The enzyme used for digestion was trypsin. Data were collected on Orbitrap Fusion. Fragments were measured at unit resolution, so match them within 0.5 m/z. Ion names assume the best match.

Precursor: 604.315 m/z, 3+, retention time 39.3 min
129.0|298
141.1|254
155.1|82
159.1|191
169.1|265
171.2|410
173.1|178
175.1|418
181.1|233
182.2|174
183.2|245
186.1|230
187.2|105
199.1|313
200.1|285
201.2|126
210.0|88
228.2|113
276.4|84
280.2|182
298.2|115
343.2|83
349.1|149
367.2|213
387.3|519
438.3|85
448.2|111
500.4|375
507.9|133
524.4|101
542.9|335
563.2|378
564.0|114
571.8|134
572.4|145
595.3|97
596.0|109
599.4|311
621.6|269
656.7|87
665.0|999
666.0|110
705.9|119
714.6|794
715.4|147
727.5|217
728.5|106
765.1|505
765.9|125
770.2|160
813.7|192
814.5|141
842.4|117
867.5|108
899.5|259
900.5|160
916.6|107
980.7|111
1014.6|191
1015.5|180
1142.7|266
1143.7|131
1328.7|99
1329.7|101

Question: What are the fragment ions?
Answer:
y1 +R	175.1
y3 +PD	387.3
y4 +L	500.4
y5 +V	599.4
y6 +K	727.5
y7 +D	842.4
y8 +G	899.5
y9 +D	1014.6
y9²⁺	507.9
y10 +Q	1142.7
y10²⁺	571.8
y11²⁺ +V	621.6
y12 +S	1328.7
y12²⁺	665.0
y13²⁺ +V	714.6
y14²⁺ +T	765.1
y15²⁺ +P	813.7
b2 +AN	186.1
b11²⁺	542.9
b2-NH3	169.1
b4-NH3	367.2
y6 isotope	728.5
y8 isotope	900.5
y10 isotope	1143.7
y12 isotope	1329.7

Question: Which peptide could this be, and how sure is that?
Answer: ANPTVSVQDGDKVLPDR
Assignment confidence: 99%
Not ruled out: nothing close

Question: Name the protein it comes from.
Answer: Nitroreductase (MSMEG_2027, A0QU01), residues 83 to 99.

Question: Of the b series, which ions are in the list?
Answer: b2 and b11.

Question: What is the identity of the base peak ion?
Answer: It is y12²⁺ at m/z 665.0: the last 12 residues (SVQDGDKVLPDR), charge 2+.